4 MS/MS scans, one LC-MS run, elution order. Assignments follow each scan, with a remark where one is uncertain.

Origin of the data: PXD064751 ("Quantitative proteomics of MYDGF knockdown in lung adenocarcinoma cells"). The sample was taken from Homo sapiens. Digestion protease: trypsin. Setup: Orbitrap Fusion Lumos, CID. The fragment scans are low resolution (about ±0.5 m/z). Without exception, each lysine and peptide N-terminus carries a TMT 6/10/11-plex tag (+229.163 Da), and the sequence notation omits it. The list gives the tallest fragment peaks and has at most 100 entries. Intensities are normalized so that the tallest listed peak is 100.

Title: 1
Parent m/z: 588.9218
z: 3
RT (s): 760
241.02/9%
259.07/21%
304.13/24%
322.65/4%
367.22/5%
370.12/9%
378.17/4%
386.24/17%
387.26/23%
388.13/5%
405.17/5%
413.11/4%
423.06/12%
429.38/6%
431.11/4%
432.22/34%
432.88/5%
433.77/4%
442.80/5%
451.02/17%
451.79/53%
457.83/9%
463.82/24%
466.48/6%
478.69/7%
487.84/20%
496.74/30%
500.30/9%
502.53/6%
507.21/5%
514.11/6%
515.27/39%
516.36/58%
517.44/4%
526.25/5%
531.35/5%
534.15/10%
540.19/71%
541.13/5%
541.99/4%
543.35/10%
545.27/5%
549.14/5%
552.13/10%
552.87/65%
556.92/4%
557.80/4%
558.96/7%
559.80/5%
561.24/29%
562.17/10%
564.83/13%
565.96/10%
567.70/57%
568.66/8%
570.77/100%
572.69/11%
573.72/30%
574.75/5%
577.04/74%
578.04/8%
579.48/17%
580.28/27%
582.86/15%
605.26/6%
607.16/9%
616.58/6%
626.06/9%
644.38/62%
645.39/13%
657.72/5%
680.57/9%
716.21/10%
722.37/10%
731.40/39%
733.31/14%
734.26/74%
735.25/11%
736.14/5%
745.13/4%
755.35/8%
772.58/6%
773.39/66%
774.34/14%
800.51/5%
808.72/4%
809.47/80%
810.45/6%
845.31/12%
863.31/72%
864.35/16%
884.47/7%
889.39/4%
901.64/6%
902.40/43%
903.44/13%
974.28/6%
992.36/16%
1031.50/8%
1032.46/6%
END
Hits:
1) GVEEEEED[Dehydrated]GEM[Oxidation]RE 0.70
2) GVEEEEEDGE[Dehydrated]M[Oxidation]RE 0.15
The peaks do not settle the modification site.
Taxon: Homo sapiens | Precursor neutral mass: 1763.744 Da
Identified fragments, taking the likeliest candidate: 304.13 y2, 580.28 y4, 734.26 y6, 863.31 y7, 432.22 y7++, 992.36 y8, 496.74 y8++, 561.24 y9++, 626.06 y10++, 386.24 b2, 515.27 b3, 644.38 b4, 773.39 b5, 902.40 b6, 451.79 b6++, 1031.50 b7, 516.36 b7++, 564.83 b8++, 731.40 b11++, 809.47 b12++, 716.21 y6-H2O, 845.31 y7-H2O, 755.35 b5-H2O, 722.37 b11-H2O++, 582.86 parent-H2O+++, 645.39 b4 iso1, 735.25 y6 iso1, 774.34 b5 iso1, 864.35 y7 iso1, 903.44 b6 iso1, 1032.46 b7 iso1

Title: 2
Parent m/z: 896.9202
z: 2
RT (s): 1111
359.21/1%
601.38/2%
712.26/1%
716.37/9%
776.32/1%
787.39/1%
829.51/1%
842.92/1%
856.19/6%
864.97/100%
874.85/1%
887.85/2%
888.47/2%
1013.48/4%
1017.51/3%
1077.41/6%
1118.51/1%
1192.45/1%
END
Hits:
1) ELEDATETAD[Dehydrated]AM[Oxidation]NR 0.35
2) none of these 0.65
Precursor neutral mass: 1791.826 Da
Identified fragments: 1077.41 y10, 359.21 b1, 716.37 b4, 787.39 b5, 1017.51 b7, 1118.51 b8

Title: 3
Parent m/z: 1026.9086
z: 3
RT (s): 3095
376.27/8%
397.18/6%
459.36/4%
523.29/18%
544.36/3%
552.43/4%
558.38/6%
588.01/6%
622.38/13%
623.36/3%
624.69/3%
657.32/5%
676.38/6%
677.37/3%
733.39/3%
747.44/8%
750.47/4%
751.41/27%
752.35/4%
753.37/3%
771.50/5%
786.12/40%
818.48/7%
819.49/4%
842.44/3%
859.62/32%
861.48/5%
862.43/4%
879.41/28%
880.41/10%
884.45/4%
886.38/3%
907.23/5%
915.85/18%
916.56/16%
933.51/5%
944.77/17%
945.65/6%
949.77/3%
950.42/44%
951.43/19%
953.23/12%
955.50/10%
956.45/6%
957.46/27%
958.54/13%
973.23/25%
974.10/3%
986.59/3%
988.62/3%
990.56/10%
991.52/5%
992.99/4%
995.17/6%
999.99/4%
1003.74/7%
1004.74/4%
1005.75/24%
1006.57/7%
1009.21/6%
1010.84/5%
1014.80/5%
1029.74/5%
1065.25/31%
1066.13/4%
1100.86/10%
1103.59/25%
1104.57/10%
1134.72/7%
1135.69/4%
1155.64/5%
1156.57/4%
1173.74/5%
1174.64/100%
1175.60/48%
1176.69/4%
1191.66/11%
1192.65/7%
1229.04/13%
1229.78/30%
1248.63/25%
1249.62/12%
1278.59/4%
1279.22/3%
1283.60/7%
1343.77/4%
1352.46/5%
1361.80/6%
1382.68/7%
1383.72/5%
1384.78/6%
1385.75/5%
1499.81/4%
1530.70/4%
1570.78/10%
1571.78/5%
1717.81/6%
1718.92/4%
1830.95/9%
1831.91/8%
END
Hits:
1) LAYVAAGDLAPIN[Deamidated]AFIGGLAAQEVM[Oxidation]K 0.90
Calculated mass: 3077.6877 Da | Intensity explained: 70% | Cleavages seen: 20 of 25 | Taxon: Homo sapiens | Precursor neutral mass: 3077.704 Da
Identified fragments: 376.27 y1, 523.29 y2, 622.38 y3, 751.41 y4, 879.41 y5, 950.42 y6, 1134.72 y8, 1191.66 y9, 1248.63 y10, 1361.80 y11, 953.23 y16++, 988.62 y17++, 676.38 b4, 747.44 b5, 818.48 b6, 990.56 b8, 1103.59 b9, 1174.64 b10, 1384.78 b12, 1499.81 b13, 750.47 b13++, 1570.78 b14, 786.12 b14++, 859.62 b15++, 1830.95 b16, 915.85 b16++, 944.77 b17++, 973.23 b18++, 1029.74 b19++, 1065.25 b20++, 1100.86 b21++, 1229.04 b23++, 733.39 y4-H2O, 861.48 y5-H2O, 933.51 y6-NH3, 1155.64 b22-H2O++, 623.36 y3 iso1, 677.37 b4 iso1, 752.35 y4 iso1, 819.49 b6 iso1, 880.41 y5 iso1, 951.43 y6 iso1, 991.52 b8 iso1, 1104.57 b9 iso1, 1135.69 y8 iso1, 1175.60 b10 iso1, 1192.65 y9 iso1, 1249.62 y10 iso1, 1385.75 b12 iso1, 1571.78 b14 iso1, 1831.91 b16 iso1

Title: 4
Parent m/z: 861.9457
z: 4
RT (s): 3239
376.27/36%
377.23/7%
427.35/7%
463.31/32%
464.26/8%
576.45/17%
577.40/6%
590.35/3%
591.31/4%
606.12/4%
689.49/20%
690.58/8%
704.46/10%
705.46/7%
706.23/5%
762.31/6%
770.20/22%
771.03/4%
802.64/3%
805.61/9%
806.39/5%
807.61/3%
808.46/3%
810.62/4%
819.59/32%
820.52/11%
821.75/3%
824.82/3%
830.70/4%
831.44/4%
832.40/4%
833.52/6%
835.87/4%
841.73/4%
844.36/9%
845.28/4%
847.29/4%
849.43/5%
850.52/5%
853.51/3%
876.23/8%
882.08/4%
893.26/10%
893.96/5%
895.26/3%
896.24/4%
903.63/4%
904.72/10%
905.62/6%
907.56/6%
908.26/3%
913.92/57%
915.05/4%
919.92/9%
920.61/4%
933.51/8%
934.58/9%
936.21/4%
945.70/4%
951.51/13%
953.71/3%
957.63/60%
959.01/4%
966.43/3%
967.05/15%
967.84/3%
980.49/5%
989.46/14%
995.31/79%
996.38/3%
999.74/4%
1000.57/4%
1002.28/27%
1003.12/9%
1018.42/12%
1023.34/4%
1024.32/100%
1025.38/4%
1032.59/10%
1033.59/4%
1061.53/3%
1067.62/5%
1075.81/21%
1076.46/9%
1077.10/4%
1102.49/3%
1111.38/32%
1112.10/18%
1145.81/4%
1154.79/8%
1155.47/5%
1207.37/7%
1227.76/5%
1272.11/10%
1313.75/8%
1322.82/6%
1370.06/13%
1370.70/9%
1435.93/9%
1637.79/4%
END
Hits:
1) M[Oxidation]VDLTQVM[Dioxidation]DDEVFMAFASYATIILSK 0.20
2) M[Dioxidation]VDLTQVMDDEVFM[Oxidation]AFASYATIILSK 0.10
3) MVDLTQVM[Dioxidation]DDEVFM[Oxidation]AFASYATIILSK 0.05
4) none of these 0.65
The peaks do not settle the modification site.
Precursor neutral mass: 3443.754 Da
Identified fragments, taking the likeliest candidate: 376.27 y1, 463.31 y2, 576.45 y3, 689.49 y4, 802.64 y5, 903.63 y6, 591.31 b3, 704.46 b4, 933.51 b6, 1032.59 b7, 966.43 b14++, 1075.81 b16++, 1111.38 b17++, 1154.79 b18++, 957.63 b14-H2O++ or y7-NH3, 1002.28 b15++ or y16-NH3++, 464.26 y2 iso1, 577.40 y3 iso1, 690.58 y4 iso1, 1033.59 b7 iso1